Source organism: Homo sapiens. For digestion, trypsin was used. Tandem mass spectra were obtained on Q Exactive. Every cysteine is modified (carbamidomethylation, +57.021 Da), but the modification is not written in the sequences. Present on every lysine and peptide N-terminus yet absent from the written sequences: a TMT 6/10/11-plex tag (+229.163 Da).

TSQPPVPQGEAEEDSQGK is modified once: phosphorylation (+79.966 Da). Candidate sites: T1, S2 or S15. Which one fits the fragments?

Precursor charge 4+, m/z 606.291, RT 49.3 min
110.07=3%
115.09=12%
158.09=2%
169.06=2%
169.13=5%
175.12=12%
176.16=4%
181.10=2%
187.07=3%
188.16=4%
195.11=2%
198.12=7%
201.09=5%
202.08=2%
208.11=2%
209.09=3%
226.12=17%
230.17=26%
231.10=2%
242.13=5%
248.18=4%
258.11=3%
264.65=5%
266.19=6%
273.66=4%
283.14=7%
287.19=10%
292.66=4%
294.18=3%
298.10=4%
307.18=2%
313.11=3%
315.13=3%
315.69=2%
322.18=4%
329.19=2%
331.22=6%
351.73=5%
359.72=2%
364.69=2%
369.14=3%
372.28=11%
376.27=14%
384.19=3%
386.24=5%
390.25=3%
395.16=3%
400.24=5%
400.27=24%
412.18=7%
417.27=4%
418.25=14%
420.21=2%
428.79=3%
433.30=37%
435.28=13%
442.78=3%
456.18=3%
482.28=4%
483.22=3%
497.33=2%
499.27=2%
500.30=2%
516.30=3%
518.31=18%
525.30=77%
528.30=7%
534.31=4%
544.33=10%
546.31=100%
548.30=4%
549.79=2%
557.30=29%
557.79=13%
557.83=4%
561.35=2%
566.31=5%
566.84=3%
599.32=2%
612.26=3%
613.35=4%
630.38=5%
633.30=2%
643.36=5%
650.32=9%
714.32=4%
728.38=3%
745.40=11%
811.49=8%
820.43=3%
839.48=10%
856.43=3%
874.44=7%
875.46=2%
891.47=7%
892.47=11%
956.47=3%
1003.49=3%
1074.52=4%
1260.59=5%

Ion(s) b2 at 418.25, b3 at 546.31 and b6 at 839.48: match for S15, no match for S2. Fits S15, not T1: b2 at 418.25, b3 at 546.31 and b6 at 839.48. With the modification at S15, the peptide reads TSQPPVPQGEAEEDS[+79.9663]QGK.

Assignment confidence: 99%
Matched peaks:
546.31,b3
433.30,y2
230.17,tag ion
518.31,a3
418.25,b2
376.27,y1
745.40,y5-H3PO4
839.48,b6
544.33,y3-NH3
811.49,a6
528.30,b3-H2O
412.18,internal-PQGE
283.14,internal-PQG
874.44,y6-H3PO4
331.22,b1
630.38,y4-H3PO4
400.24,b2-H2O
643.36,b4
1260.59,y10-H3PO4
1074.52,y8-H3PO4
315.13,internal-QGE
483.22,internal-PQGEA
258.11,internal-GEA
1003.49,y7-H3PO4
294.18,internal-PPV
612.26,internal-PQGEAE
390.25,a2
561.35,y3
315.69,y4-H3PO4^2